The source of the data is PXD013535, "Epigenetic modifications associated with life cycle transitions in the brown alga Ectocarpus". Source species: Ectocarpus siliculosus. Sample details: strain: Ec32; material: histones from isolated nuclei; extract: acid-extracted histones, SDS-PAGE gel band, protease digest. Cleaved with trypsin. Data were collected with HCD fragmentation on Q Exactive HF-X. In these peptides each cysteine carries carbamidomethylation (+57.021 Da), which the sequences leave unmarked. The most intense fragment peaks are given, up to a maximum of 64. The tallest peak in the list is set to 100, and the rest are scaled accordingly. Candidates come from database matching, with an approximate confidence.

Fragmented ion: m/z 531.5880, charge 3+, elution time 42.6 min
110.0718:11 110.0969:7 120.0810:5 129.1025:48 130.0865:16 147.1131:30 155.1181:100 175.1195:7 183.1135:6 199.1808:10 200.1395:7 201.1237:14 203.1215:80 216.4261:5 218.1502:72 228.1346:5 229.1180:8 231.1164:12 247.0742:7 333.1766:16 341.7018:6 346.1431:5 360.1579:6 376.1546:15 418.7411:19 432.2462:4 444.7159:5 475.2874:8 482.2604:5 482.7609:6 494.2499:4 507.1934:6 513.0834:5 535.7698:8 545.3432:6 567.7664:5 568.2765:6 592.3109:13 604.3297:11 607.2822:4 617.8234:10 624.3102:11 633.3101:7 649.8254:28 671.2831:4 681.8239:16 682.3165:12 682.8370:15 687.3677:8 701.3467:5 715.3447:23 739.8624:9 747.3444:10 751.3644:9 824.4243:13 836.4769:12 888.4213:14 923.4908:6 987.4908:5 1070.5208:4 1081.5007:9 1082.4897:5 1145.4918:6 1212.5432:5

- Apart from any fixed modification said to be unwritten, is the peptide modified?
  Yes, the peptide has oxidation on M5 and oxidation on M8.

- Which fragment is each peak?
  a_2 203.12 | y_2 218.15 | y_1-H2O 129.10 | y_1 147.11 | y_12-CH4SO 2+ 649.83 | y_13-CH4SO 2+ 715.34 | y_12 2+ 681.82 | y_1-NH3 130.09 | y_3 333.18 | int DLM(+15.99) 376.15 | y_8 888.42 | y_2-NH3 201.12 | y_8-CH4SO 824.42 | y_11-CH4SO 2+ 592.31 | b_2 231.12 | immonium H 110.07 | y_11 2+ 624.31 | y_6 604.33 | y_13 2+ 747.34 | y_7 751.36 | y_7-CH4SO 687.37 | y_10-CH4SO 2+ 535.77 | int DL 229.12 | int MD 247.07 | y_2-H2O 200.14 | y_9-CH4SO 923.49 | int MDL 360.16 | int MDLM(+15.99) 507.19 | y_9 987.49 | y_8 2+ 444.72 | y_10 2+ 567.77 | b_3 346.14 | y_4 432.25 | y_9 2+ 494.25

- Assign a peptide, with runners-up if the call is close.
  VMDLM(+15.99)VHM(+15.99)ATVDAK (confidence 0.99)

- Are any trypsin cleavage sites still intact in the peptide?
  None.

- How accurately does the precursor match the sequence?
  The m/z should be 531.5876 in theory, so the error is +0.8 ppm.